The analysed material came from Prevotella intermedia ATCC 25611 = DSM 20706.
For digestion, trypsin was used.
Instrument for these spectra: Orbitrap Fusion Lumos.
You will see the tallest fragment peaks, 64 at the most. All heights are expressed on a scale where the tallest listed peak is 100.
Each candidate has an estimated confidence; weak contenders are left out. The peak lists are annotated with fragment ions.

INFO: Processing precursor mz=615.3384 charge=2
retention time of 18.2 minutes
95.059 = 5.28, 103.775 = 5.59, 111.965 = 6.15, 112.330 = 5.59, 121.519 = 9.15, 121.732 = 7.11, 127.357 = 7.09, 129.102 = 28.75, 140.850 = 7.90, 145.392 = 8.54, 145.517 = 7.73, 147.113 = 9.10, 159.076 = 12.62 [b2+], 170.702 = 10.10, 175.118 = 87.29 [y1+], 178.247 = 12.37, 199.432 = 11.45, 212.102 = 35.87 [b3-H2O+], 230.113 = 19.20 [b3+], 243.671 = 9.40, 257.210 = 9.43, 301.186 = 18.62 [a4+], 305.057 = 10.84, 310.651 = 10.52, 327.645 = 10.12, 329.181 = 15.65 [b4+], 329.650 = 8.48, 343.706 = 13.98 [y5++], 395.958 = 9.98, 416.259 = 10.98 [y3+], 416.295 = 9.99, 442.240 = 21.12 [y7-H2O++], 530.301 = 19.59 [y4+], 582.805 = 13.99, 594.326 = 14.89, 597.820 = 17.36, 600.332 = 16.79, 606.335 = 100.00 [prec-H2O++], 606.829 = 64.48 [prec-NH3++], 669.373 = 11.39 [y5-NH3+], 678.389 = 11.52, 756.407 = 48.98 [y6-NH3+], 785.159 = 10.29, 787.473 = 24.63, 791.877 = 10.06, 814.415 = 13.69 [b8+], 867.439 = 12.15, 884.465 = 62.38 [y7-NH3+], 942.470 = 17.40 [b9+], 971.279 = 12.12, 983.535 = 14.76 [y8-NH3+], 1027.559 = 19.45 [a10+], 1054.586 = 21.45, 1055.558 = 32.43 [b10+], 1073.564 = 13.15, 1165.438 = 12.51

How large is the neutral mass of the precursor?
Subtract 1.00728 from the m/z and multiply the result by 2: 1228.662 Da.

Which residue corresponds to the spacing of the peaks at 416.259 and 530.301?
Between the peaks lies a gap of 114.042, matching asparagine (N), for which the residue mass is 114.043.

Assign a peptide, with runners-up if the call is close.
ASAVQSRNQLR (prob. 99%)

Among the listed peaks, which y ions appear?
y1, y3, y4 and y5.

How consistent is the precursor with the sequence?
Since the calculated m/z is 615.3391, the error works out to -1.1 ppm.

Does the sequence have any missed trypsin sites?
Yes, 1; the enzyme did not cut after R7.

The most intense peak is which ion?
The peak at m/z 606.335 comes from prec-H2O++, that is, the whole peptide after loss of water.